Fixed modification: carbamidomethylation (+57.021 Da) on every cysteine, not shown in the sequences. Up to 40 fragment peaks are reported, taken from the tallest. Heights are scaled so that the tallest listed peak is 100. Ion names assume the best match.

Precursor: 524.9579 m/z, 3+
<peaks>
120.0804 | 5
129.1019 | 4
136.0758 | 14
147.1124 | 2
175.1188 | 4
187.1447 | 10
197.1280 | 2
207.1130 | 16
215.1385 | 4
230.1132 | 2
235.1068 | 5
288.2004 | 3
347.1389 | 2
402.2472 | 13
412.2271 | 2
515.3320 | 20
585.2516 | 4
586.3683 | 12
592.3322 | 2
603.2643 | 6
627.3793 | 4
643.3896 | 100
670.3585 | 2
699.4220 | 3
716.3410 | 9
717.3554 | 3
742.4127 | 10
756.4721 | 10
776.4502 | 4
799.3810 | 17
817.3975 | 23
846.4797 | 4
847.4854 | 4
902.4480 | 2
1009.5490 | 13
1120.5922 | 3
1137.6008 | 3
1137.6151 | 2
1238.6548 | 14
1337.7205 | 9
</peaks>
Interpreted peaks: {"y1": 175.12, "y2": 288.20, "y3": 402.25, "y4": 515.33, "y5": 586.37, "y6": 643.39, "y7": 756.47, "b2": 215.14, "b6": 716.34, "b7": 817.40, "b2-H2O": 197.13, "b7-H2O": 799.38, "a2": 187.14}
Candidate sequences:
#1 TLKDEETLGALNIR, probability 0.99
Modifications: none
Theoretical neutral mass: 1571.8519 Da
Precursor error: -0.0 ppm
Share of listed intensity explained: 61%
Bond coverage: 9 of 13
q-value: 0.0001
From protein: very-long-chain enoyl-CoA reductase (LOC113496889, A0A7E5VUQ6)
Organism: Trichoplusia ni
Order taken from the database: T1-L2, K3-E6

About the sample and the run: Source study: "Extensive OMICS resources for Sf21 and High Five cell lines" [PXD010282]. The study covers Spodoptera frugiperda and Trichoplusia ni. Sample conditions: strain: High Five; material: cells; extract: tryptic peptides, high pH reversed-phase prefractionated; method: MaxQuant Andromeda peak list, HCD FTMS. Proteolysis was carried out with trypsin. Fragment m/z values are singly charged equivalents where a charge could be assigned, and as recorded otherwise.